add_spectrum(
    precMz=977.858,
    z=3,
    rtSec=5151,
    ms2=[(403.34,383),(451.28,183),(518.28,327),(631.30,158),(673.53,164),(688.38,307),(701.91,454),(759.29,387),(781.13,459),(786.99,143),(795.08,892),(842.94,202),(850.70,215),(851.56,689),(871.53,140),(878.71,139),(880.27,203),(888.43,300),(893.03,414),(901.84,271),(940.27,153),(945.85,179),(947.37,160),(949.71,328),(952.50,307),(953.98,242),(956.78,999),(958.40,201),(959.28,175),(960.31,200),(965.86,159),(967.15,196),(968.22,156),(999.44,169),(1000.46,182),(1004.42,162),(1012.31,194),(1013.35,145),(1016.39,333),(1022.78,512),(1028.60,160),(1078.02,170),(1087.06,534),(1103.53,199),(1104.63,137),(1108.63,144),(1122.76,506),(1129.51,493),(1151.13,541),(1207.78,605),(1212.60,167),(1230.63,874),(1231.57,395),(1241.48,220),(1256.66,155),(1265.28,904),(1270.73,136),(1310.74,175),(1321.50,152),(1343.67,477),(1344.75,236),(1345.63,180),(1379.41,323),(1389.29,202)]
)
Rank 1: (+304.21)-RVEESVVNQGWITLQEAGIN(+0.98)LDR (secure)
PTMs: a TMTpro tag on the N-terminus and deamidation on N20 | Elemental formula: C121[13C]7H208N34[15N]2O42 | Calculated mass: 2930.5422 Da | Intensity explained: 66% | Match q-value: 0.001 | Source protein: Bifunctional ligase/repressor BirA (birA, P06709) | Taxon: Escherichia coli | Neutral mass: 2930.552 Da | Order not shown by the fragments: R1-V6, N8-Q9, L21-D22
Marked peaks: {"403.34": "y3+", "518.28": "y4+", "631.30": "y5+", "673.53": "b9++", "688.38": "y6+", "701.91": "b10++", "759.29": "y7+", "795.08": "b11++", "842.94": "b12-NH3++ or b12-H2O++", "851.56": "b12++", "888.43": "y8+", "901.84": "b13++", "949.71": "b14-H2O++", "958.40": "b14++", "999.44": "y9-NH3+", "1004.42": "b6+", "1016.39": "y9+", "1022.78": "b15++", "1078.02": "b16-H2O++", "1087.06": "b16++", "1103.53": "b7+", "1104.63": "b7+ isotope", "1122.76": "b17++", "1129.51": "y10+", "1151.13": "b18++", "1207.78": "b19++", "1212.60": "y11-H2O+", "1230.63": "y11+", "1231.57": "y11+ isotope", "1256.66": "b20-NH3++ or b20-H2O++", "1265.28": "b20++", "1343.67": "y12+", "1344.75": "y12+ isotope", "1379.41": "b22++"}

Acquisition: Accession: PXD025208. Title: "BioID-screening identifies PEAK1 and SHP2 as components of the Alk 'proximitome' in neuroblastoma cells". The sample analysed here came from Homo sapiens. Streptavidin pull-down of biotinylated proteins, on-bead LysC/trypsin digestion, TMTpro 16-plex labelling, high-pH reversed-phase fractionation into 5 fractions; nanoLC C18 on Orbitrap Fusion Lumos, SPS-MS3 reporter quantitation. Proteolysis: trypsin. Precursors were fragmented using CID; instrument: Orbitrap Fusion Lumos. Fragments were measured at unit resolution, so match them within 0.5 m/z.